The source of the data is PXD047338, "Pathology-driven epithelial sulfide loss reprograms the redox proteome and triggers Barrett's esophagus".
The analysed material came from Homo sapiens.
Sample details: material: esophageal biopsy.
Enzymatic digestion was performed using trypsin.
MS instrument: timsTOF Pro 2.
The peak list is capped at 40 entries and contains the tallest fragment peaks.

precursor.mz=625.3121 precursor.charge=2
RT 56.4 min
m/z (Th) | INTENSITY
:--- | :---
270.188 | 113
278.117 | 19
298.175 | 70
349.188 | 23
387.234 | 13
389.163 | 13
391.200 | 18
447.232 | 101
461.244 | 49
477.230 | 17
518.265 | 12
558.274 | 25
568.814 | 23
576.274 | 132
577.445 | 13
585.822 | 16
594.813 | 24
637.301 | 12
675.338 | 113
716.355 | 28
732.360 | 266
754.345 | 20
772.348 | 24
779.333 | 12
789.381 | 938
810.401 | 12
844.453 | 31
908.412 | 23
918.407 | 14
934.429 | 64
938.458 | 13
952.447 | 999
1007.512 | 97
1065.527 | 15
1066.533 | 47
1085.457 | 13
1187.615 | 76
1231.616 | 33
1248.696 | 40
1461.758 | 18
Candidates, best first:
  [+42.0106]-AAIYGGVEGGGTR [firm]
Molecular formula: C53H84N16O19; Mass error: -0.2 ppm; Share of listed intensity explained: 78%; Cleavages seen: 7 of 12; Taxon: Homo sapiens; Precursor neutral mass: 1248.610 Da
Explained peaks: [(447.232, "y5"), (576.274, "y6"), (675.338, "y7"), (732.360, "y8"), (789.381, "y9"), (952.447, "y10"), (1065.527, "y11"), (298.175, "b3"), (461.244, "b4"), (518.265, "b5"), (772.348, "y9-NH3"), (934.429, "y10-H2O")]